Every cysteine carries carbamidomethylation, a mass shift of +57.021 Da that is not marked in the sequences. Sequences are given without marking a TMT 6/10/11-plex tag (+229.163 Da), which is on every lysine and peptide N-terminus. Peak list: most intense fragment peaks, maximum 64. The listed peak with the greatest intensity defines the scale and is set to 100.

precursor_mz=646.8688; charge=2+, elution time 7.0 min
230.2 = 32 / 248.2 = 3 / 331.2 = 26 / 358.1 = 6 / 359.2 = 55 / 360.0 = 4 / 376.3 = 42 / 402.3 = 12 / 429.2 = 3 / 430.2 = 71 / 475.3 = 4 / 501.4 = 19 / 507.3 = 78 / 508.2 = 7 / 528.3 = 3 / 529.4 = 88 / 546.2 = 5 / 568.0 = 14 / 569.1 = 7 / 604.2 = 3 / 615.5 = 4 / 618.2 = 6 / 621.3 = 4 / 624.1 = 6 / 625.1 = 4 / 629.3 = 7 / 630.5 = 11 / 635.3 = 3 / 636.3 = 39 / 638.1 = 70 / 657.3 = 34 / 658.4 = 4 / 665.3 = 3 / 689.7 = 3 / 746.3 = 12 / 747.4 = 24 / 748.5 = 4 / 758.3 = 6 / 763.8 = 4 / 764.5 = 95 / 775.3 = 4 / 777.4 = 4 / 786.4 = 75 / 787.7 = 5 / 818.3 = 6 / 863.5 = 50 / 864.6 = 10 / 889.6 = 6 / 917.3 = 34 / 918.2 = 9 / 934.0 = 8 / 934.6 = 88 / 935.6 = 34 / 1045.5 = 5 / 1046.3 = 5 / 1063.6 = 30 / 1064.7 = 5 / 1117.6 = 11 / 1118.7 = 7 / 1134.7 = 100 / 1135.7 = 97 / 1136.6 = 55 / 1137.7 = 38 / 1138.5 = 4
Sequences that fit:
- EAVQEMK - almost certain, 99%
Modifications: only the fixed ones
Elemental formula: C50[13C]8H99N11[15N]2O17S
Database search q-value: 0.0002
Protein match: Syntaxin-10 (STX10, O60499)
Protein positions: 97-103
Protein's organism: Homo sapiens
Precursor neutral mass: 1291.723 Da
Residues whose order the peaks leave open: none
Peaks accounted for: 331.2 a1, 359.2 b1, 360.0 b1 13C, 376.3 y1, 402.3 a2, 430.2 b2, 501.4 a3, 507.3 y2, 508.2 y2 13C, 529.4 b3, 629.3 a4, 636.3 y3, 638.1 p-H2O++, 657.3 b4, 658.4 b4 13C, 746.3 y4-H2O, 747.4 y4-NH3, 748.5 y4-NH3 13C, 764.5 y4, 786.4 b5, 863.5 y5, 864.6 y5 13C, 917.3 b6, 918.2 b6 13C, 934.6 y6, 935.6 y6 13C

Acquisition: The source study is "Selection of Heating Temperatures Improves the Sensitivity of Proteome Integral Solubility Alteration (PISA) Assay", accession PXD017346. The sample was sourced from Homo sapiens. Recorded for this sample: material: cell line lysate. The enzyme used for digestion was trypsin. Acquisition: CID on Orbitrap Fusion. MS2 resolution: low (0.5 m/z tolerance).